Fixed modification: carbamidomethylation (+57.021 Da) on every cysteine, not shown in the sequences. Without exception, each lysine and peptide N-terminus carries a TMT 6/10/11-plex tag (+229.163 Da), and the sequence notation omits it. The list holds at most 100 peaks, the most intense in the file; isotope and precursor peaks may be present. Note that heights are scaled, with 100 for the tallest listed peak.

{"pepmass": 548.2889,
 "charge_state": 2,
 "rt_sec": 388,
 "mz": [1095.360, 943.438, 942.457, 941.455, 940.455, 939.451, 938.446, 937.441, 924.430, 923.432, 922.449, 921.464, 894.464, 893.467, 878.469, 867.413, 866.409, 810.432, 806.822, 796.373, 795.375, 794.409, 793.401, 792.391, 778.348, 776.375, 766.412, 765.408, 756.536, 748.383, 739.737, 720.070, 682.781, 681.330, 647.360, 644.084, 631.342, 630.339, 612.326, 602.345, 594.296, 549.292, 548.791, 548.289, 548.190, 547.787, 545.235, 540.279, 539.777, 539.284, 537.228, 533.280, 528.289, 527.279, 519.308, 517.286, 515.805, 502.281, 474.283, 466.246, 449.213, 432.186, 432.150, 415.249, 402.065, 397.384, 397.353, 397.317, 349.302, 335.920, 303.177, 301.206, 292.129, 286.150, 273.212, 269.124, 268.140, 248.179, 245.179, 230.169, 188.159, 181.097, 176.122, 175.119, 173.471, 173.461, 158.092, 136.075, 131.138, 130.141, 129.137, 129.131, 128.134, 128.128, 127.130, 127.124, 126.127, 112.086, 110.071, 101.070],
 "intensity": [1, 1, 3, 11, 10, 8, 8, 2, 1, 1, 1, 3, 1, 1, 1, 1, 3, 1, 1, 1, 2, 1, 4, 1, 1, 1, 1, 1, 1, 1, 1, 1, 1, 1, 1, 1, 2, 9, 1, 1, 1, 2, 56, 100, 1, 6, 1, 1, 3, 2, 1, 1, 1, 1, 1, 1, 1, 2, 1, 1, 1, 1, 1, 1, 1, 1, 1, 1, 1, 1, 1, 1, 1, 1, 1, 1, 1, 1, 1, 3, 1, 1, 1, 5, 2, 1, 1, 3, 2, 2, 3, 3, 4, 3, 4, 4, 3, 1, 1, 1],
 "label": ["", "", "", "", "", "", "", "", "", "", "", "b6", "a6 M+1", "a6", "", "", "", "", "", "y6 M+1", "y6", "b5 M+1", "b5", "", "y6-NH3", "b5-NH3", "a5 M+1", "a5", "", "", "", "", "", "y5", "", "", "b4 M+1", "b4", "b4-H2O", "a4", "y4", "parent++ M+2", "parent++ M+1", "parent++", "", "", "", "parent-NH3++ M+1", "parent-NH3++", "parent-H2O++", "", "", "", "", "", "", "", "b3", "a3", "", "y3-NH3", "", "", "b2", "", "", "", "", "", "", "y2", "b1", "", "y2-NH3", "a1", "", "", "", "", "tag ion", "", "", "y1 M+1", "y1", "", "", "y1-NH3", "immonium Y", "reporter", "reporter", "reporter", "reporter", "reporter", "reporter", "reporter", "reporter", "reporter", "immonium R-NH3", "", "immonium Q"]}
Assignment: ANSQYQR, confident
PTMs: only the fixed ones; Formula: C43[13C]4H75N14[15N]O15; Precursor error: -3.6 ppm; Bonds covered: 6 of 6; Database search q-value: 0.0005; Protein: Glutamate--cysteine ligase (CTHT_0052390, G0SDN3); Position in protein: 594-600; Protein's organism: Chaetomium thermophilum

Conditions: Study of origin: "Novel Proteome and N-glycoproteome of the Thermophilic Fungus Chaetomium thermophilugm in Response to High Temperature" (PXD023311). The sample was prepared from Thermochaetoides thermophila. Sample conditions: strain: CGMCC 3.17990; material: mycelium; medium: CCM medium; time: 3 days growth; temperature: 30, 50 and 55 °C mixed in one TMT set; fraction: 2. Peptides were generated by digestion with trypsin. Fragmentation: HCD; instrument: Q Exactive Plus.